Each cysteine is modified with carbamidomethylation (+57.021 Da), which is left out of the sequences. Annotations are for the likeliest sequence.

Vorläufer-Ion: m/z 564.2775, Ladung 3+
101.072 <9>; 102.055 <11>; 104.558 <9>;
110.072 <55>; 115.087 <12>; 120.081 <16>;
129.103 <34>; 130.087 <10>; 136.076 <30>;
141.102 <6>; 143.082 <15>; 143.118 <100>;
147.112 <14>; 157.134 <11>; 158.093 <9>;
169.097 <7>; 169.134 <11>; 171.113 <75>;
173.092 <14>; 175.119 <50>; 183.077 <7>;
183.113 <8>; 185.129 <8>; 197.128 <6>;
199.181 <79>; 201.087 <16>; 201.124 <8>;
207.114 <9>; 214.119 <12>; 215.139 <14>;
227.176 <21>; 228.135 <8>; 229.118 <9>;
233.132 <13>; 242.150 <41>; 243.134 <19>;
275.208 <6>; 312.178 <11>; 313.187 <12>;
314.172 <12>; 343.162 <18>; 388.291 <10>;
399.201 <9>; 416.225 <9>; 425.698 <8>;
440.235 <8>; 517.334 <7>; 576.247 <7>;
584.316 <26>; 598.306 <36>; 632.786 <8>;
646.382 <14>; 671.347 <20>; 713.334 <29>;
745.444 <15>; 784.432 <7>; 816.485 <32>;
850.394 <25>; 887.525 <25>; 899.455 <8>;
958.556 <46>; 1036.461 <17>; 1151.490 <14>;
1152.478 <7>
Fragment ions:
199.181 → a2
110.072 → immonium H
175.119 → y1
598.306 → y5
713.334 → y6
850.394 → y7
227.176 → b2
1036.461 → y9
1151.490 → y10
314.172 → internal-LEA
102.055 → immonium E
312.178 → y2
158.093 → y1-NH3
101.072 → immonium Q
632.786 → y11++
425.698 → y7++
440.235 → y3
576.247 → y10++
Likeliest peptide: ILEALDGEHDSAQHR, 99%
Elemental formula: C70H111N23O26
Calculated mass: 1689.8071 Da
Error: +2.1 ppm
Share of listed intensity explained: 34%
Bond coverage: 10 of 14
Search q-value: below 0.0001
Protein: DNA repair protein RecN (recN, A0ABR4RLJ5)
Residues: 228-242
Species: Bordetella bronchiseptica
Order not shown by the fragments: E3-A4, G7-E8, S11-A12
Looks chimeric with: AVAAAVEELKK, 2+, precursor 564.84. Ions: y1 147.112, b2 171.113, b3 242.150, y2 275.208, b4 313.187, y3 388.291, y4 517.334, y5 646.382, y6 745.444, y7 816.485, y8 887.525, y9 958.556

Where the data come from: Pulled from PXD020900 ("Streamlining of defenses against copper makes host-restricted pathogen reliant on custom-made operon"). This one is from Bordetella bronchiseptica. Experimental condition: material: cells; medium: Stainer-Scholte medium. Protease: trypsin. Instrument | Q Exactive.